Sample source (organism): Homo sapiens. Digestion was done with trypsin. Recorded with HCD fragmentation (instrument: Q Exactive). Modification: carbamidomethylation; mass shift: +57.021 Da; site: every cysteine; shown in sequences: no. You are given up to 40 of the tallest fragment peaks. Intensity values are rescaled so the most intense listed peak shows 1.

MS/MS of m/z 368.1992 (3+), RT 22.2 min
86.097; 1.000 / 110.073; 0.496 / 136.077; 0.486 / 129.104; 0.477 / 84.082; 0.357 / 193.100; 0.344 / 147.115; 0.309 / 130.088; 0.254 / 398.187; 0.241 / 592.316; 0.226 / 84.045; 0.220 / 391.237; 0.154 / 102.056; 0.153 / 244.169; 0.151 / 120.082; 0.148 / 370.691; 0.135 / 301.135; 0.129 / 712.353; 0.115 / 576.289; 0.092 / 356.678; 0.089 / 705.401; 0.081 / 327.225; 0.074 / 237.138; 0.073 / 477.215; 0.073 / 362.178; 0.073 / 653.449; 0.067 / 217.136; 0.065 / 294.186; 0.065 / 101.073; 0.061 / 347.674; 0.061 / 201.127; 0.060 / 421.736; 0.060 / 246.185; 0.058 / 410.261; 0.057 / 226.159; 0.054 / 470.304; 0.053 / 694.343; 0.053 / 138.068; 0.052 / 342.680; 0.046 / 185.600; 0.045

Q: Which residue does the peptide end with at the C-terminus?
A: K, lysine.

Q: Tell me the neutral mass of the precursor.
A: 1101.576 Da [(m/z − 1.00728) × 3].

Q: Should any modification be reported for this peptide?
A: Negative.

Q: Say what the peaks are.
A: 84.082 immonium K-NH3, 86.097 immonium L/I, 110.073 immonium H, 120.082 immonium F, 129.104 y1-H2O, 130.088 y1-NH3, 136.077 immonium Y, 147.115 y1, 294.186 y2, 301.135 YH internal, 347.674 b7-H2O++, 356.678 b7++, 391.237 y3, 398.187 b3, 421.736 y8++, 592.316 y6, 694.343 b7-H2O, 705.401 y7, 712.353 b7

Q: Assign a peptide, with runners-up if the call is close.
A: PYHIGGSPFK (confidence 99%)

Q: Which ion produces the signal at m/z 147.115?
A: Peak at m/z 147.115, assigned y1: the last residue (K), charge 1+.

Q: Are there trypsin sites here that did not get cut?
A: None present.

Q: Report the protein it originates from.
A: Filamin-A (FLNA, P21333), residues 2504 to 2513.